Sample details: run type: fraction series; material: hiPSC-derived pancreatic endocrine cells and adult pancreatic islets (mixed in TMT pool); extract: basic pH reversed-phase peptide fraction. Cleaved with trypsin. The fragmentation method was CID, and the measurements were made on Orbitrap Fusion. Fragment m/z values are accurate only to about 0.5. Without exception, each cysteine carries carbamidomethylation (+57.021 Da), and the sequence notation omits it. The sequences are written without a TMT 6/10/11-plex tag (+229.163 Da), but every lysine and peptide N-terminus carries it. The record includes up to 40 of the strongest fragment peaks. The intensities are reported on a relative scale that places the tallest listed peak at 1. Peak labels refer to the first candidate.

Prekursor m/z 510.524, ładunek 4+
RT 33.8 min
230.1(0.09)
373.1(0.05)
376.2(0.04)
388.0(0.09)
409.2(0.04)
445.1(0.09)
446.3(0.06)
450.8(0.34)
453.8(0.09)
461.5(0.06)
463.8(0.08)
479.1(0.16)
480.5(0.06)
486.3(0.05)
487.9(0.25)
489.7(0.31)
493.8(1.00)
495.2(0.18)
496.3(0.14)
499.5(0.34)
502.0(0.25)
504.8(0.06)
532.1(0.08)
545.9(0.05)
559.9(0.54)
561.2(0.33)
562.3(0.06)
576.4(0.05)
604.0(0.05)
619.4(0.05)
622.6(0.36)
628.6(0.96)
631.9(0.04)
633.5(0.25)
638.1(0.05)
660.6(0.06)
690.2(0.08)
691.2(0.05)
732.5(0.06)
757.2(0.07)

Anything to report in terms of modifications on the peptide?
No modification to report.

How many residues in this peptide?
13 amino acid residues.

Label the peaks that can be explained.
445.1 y3 +NRR | 388.0 y6++ +PTM | 450.8 y9+++ +AKF | 493.8 y10+++ +E | 561.2 b3 +SED | 690.2 b4 +E | 559.9 b6++ +AK | 633.5 b7++ +F | 732.5 b9++ +PT | 622.6 b12+++ +MNR | 562.3 b3 isotope

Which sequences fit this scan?
- SEDEAKFPTMNRR (almost certain)

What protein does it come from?
Protein kinase C delta type (PRKCD, Q05655), residues 133 to 145.